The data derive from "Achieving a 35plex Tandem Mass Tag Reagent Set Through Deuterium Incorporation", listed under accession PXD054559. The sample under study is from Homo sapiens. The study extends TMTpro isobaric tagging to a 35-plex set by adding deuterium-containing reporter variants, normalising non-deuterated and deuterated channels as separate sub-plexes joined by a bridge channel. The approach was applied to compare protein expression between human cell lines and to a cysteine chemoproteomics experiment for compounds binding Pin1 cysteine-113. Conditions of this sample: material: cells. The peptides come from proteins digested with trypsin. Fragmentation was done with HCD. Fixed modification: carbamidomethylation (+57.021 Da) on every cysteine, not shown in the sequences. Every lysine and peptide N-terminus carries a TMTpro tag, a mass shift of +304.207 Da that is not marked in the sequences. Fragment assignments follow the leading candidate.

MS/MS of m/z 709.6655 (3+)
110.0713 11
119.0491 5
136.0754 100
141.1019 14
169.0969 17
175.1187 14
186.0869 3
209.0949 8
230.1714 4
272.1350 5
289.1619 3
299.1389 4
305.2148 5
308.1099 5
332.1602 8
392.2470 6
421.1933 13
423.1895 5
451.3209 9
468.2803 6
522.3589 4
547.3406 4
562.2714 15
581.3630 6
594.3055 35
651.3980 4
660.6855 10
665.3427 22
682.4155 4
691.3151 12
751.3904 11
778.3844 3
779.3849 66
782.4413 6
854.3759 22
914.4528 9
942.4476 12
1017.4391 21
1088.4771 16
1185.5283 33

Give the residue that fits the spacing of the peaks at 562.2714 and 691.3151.
Delta = 129.0437; match: glutamate (E) (residue mass 129.0426).

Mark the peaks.
175.1187: y1, 289.1619: y2, 562.2714: y4, 691.3151: y5, 854.3759: y6, 1017.4391: y7, 1088.4771: y8, 1185.5283: y9, 392.2470: b1, 594.3055: b3, 665.3427: b4, 779.3849: b5, 942.4476: b6, 272.1350: y2-NH3, 751.3904: a5, 914.4528: a6, 141.1019: internal-PA-CO, 169.0969: internal-PA, 186.0869: internal-AN, 332.1602: internal-YPA, 136.0754: imm(Y), 305.2148: intact tag

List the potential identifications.
SSDANYPAYYESWNR
Conf.: very high, 99%

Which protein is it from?
Histone-lysine N-methyltransferase SETD1A (SETD1A, O15047), residues 361 to 375.